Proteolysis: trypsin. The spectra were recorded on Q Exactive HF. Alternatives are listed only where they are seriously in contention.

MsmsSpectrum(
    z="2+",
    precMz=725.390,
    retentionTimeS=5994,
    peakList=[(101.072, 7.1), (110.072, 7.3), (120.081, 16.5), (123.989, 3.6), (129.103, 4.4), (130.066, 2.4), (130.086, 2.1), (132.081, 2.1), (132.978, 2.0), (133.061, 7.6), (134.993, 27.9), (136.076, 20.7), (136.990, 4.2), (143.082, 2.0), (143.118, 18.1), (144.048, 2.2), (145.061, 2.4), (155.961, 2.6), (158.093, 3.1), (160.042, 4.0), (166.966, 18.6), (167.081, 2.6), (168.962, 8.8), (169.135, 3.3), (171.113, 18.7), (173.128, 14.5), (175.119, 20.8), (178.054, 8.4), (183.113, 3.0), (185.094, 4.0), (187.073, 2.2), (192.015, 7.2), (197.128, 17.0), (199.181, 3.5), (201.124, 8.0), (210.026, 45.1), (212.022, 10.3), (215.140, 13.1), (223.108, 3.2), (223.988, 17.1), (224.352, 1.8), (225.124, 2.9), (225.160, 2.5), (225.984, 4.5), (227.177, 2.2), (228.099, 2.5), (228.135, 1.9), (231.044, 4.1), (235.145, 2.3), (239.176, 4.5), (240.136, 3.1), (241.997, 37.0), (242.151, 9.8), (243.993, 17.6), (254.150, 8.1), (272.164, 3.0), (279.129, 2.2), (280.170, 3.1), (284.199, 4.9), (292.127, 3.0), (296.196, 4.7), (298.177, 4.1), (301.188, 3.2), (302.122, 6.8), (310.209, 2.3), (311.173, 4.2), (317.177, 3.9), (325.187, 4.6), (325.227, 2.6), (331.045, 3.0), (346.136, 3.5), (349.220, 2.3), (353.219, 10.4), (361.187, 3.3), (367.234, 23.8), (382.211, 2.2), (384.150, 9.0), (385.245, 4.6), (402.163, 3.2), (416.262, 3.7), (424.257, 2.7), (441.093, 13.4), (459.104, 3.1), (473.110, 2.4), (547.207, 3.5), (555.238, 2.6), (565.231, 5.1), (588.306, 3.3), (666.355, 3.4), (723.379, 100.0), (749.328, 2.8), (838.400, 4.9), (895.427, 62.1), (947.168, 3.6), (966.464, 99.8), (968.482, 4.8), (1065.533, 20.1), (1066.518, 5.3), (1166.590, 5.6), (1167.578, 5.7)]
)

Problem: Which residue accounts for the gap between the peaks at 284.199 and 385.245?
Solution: It works out to 101.046, which fits threonine (T) (residue mass 101.048).

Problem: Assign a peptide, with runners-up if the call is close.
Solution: GLLTVAGDGSYQLR
Est. probability: 0.99

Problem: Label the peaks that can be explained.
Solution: {"Q immonium": 101.072, "Y immonium": 136.076, "a2": 143.118, "internal-GS": 145.061, "y1-NH3": 158.093, "b2": 171.113, "internal-TV-CO": 173.128, "y1": 175.119, "internal-TV-H2O": 183.113, "internal-LT-H2O": 197.128, "internal-LL-CO": 199.181, "internal-TV": 201.124, "internal-LT": 215.140, "internal-LL": 227.177, "internal-VAG": 228.135, "internal-QL": 242.151, "b3": 284.199, "b4-H2O": 367.234, "b4": 385.245, "y3": 416.262, "y5": 666.355, "y6": 723.379, "y7": 838.400, "y8": 895.427, "y9": 966.464, "y10": 1065.533, "y11": 1166.590}

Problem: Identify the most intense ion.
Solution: The peak at m/z 723.379 is the ion y6, which here means the last 6 residues (GSYQLR), charge 1+.

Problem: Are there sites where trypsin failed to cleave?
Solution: The peptide contains none.

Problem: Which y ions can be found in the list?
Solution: y1, y3, y5, y6, y7, y8, y9, y10 and y11.

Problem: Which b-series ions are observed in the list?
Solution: b2, b3 and b4.